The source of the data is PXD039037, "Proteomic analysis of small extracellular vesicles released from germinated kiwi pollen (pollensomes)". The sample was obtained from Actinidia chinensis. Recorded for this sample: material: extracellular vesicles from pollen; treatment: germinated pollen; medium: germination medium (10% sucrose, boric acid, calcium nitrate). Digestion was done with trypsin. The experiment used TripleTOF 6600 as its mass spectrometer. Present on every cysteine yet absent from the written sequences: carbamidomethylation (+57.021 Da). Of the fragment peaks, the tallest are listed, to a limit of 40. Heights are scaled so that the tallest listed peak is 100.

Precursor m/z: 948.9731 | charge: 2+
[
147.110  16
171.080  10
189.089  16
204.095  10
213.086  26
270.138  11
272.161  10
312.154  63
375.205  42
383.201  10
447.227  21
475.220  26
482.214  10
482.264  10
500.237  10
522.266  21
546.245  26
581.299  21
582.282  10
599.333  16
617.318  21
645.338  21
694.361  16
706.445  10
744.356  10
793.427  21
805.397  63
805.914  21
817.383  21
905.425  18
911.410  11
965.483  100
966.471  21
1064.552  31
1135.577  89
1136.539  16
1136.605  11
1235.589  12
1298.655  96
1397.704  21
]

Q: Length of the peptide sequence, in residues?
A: 18 residues long.

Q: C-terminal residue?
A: K (lysine).

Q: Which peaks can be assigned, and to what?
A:
mz,ion
375.205,y3
522.266,y4
694.361,y6
793.427,y7
965.483,y9
1064.552,y10
1135.577,y11
1298.655,y12
1397.704,y13
805.397,y15++
189.089,b2
500.237,b5
581.299,b6-H2O
744.356,b7-H2O
213.086,internal PD
272.161,internal VAT
312.154,internal VPD
475.220,internal PDVY

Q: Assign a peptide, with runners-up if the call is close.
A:
- TSVPDVYAVGDVATFPMK [99%]

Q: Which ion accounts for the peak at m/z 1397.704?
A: At m/z 1397.704 the ion is y13, which denotes the last 13 residues (VYAVGDVATFPMK), charge 1+.

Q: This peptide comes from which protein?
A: monodehydroascorbate reductase (NADH) (CEY00_Acc13442, A0A2R6QW47), residues 287 to 304 (not unique: other genes encoding it, 1).

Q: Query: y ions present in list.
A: y3, y4, y6, y7, y9, y10, y11, y12, y13 and y15.